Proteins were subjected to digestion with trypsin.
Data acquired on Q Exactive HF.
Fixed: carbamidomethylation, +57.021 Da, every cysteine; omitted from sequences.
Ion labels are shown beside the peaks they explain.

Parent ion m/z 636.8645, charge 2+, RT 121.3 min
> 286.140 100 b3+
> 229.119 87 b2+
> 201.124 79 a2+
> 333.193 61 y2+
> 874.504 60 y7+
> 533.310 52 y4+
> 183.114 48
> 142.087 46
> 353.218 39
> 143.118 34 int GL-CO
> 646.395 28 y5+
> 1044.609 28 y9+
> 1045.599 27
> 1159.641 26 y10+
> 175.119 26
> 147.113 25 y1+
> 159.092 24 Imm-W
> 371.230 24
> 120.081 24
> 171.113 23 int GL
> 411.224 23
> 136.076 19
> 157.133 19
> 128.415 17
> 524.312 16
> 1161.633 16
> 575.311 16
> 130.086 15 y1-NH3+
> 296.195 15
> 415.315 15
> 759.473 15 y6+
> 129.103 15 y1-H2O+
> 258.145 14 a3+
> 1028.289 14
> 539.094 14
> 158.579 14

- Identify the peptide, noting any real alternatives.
  LDGLDLISIWK
Confidence: confident

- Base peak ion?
  The annotation at m/z 286.140 is b3+, which stands for the first 3 residues (LDG), charge 1+.

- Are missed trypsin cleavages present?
  Missed cleavages: none.

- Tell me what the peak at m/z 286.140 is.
  Peak at m/z 286.140, assigned b3+: the first 3 residues (LDG), charge 1+.